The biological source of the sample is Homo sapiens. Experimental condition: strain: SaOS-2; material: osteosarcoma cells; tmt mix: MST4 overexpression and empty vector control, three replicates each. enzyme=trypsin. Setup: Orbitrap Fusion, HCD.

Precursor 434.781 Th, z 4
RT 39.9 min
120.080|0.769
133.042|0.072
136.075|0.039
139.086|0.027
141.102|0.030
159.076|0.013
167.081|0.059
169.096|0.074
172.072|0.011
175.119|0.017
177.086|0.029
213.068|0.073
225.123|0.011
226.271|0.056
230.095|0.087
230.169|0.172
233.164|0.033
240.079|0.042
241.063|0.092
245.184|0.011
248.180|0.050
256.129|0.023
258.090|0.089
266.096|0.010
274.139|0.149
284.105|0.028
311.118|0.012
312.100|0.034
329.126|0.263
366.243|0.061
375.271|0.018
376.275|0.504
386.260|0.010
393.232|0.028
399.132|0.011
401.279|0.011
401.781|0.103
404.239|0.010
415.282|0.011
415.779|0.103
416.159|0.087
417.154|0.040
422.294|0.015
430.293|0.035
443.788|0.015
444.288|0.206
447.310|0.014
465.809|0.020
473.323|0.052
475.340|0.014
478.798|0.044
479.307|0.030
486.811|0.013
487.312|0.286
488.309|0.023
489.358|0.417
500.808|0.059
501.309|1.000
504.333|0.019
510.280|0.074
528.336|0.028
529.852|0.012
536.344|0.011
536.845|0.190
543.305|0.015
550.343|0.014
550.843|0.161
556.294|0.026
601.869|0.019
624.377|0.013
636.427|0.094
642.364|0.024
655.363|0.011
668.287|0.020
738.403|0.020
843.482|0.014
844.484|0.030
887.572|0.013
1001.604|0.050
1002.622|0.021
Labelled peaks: 376.275: y1, 489.358: y2, 245.184: y2 2+, 636.427: y3, 366.243: b3 2+, 415.779: b4 2+, 887.572: b5, 444.288: b5 2+, 1001.604: b6, 501.309: b6 2+, 550.843: b7 2+, 624.377: b8 2+, 172.072: int GN, 120.080: F immonium, 230.169: cleaved tag
Likeliest peptide: [+229.1629]-K[+229.1629]SGVGNVFIK[+229.1629], probability 99%
Mods: a TMT 6/10/11-plex tag on the N-terminus, a TMT 6/10/11-plex tag on K1 and a TMT 6/10/11-plex tag on K10; Molecular formula: C72[13C]12H141N16[15N]3O19; Monoisotopic mass: 1735.0965 Da; Intensity explained: 55%; Bond coverage: 7 of 9; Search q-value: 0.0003; Neutral mass: 1735.095 Da; Order not shown by the fragments: K1-G3